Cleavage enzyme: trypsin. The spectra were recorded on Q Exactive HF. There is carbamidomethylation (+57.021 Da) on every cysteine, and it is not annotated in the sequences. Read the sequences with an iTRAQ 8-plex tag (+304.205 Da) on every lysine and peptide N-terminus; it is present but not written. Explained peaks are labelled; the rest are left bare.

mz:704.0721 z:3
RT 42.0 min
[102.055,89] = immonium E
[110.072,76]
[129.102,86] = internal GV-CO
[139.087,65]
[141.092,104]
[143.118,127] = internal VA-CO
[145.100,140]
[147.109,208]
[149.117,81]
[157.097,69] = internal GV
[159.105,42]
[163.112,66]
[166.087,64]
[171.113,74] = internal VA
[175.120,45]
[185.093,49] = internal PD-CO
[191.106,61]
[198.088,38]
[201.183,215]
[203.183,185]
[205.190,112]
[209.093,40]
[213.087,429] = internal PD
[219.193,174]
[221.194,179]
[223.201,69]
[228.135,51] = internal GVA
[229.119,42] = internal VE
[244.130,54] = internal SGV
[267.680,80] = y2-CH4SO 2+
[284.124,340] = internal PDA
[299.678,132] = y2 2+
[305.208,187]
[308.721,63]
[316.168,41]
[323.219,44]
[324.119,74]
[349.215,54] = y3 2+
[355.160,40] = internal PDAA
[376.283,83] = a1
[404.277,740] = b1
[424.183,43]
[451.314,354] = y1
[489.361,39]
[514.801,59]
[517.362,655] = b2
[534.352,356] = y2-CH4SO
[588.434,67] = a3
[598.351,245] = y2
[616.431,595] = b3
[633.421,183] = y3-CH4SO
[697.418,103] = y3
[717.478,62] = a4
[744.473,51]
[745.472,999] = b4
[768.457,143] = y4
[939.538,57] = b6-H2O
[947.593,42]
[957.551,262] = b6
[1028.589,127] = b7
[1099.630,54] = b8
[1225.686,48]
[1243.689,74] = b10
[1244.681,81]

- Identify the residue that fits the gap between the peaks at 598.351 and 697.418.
  gap=99.067; residue=valine (V); residue mass=99.068

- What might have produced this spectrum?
  * VLVEPDAASGVAVM[+15.9949]K (0.99)

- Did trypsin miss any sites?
  It has none.

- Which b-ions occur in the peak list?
  b1, b2, b3, b4, b6, b7, b8 and b10.